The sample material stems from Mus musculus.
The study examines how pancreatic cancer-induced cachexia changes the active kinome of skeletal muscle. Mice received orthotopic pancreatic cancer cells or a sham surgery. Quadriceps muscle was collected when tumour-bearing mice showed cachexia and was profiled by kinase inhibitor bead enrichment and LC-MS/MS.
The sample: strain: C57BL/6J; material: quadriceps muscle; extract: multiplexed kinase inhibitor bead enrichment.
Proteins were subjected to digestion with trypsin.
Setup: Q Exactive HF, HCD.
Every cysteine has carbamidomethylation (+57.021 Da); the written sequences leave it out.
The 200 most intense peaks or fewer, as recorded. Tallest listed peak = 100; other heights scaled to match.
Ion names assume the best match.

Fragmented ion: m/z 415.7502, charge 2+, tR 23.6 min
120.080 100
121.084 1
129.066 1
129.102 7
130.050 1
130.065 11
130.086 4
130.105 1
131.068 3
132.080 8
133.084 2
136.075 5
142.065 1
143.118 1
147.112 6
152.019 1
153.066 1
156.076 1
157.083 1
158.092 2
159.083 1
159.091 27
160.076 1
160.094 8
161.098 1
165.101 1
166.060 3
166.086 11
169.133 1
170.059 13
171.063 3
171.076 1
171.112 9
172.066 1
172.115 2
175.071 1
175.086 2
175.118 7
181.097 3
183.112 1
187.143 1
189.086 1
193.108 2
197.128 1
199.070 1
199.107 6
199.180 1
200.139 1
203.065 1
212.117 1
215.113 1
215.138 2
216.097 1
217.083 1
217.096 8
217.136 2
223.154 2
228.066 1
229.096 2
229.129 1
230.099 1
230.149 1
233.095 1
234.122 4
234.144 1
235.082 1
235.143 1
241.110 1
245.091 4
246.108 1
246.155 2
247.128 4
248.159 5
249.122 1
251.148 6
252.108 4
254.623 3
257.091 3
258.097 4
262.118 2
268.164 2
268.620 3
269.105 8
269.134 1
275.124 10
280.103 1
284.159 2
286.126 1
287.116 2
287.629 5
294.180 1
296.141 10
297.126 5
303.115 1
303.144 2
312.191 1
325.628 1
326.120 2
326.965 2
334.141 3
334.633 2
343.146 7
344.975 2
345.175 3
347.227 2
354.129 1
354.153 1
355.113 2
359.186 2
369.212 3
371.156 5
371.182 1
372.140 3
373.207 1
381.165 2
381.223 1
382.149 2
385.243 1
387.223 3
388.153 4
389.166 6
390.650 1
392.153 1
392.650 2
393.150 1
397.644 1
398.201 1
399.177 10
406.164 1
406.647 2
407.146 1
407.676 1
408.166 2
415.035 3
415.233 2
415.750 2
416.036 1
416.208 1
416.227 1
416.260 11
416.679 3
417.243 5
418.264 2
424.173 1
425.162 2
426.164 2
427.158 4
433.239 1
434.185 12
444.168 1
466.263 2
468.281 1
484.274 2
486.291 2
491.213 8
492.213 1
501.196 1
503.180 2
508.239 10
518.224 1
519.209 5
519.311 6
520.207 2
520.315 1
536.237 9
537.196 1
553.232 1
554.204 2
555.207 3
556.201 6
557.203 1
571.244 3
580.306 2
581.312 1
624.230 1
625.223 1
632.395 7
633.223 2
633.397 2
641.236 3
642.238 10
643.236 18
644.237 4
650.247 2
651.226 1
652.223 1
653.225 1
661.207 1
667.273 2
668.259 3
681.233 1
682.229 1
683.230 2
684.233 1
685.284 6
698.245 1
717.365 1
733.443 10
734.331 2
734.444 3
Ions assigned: 733.44 -> y(7) | 171.11 -> a(2) | 632.40 -> y(6) | 129.10 -> y(1)-H2O | 519.31 -> y(5) | 147.11 -> y(1) | 199.11 -> b(2) | 248.16 -> y(2) | 130.09 -> y(1)-NH3 | 734.44 -> y(7) isotope | 181.10 -> b(2)-H2O | 633.40 -> y(6) isotope | 415.75 -> prec 2+ | 418.26 -> y(4) | 172.12 -> a(2) isotope | 484.27 -> b(5) | 347.23 -> y(3) | 466.26 -> b(5)-H2O | 230.15 -> y(2)-H2O | 520.32 -> y(5) isotope | 294.18 -> b(3)-H2O | 312.19 -> b(3)
First choice: PTITAVTK [90%]
Mods: none
Monoisotopic mass: 829.4909 Da
Cleavages seen: 7 of 7
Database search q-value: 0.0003
Source protein: Titin (Ttn, A2ASS6)
Position in protein: 32620-32627
Taxon: Mus musculus
Stretches of unproven order: none